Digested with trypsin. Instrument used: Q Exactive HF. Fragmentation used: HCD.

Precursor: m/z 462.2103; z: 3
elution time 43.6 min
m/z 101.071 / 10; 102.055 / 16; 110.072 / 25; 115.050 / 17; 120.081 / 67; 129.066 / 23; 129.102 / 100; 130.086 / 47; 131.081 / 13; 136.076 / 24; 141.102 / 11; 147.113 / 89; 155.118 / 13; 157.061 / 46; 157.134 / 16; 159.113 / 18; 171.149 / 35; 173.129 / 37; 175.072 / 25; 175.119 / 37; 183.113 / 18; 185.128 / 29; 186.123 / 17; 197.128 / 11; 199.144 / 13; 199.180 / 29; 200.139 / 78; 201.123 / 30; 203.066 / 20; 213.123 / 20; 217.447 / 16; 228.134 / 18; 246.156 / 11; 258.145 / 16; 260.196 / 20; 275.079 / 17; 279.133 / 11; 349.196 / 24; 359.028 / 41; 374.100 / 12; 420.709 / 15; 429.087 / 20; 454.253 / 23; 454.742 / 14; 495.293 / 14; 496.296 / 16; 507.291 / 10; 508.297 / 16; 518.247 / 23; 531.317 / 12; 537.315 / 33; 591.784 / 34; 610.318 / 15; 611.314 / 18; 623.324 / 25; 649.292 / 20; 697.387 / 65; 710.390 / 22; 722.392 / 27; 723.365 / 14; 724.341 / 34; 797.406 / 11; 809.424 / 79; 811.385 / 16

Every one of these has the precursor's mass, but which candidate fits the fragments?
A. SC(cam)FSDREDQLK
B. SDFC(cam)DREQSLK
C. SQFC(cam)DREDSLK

Answer: B
b and y ion matches: 3 for A, 6 for B and 3 for C.

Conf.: 0.99
Marked peaks: 101.071 (imm(Q)), 102.055 (imm(E)), 120.081 (imm(F)), 129.102 (y1-18), 130.086 (y1-17), 147.113 (y1), 175.072 (a2), 203.066 (b2), 260.196 (y2), 518.247 (y8^2), 591.784 (y9^2), 649.292 (y10^2)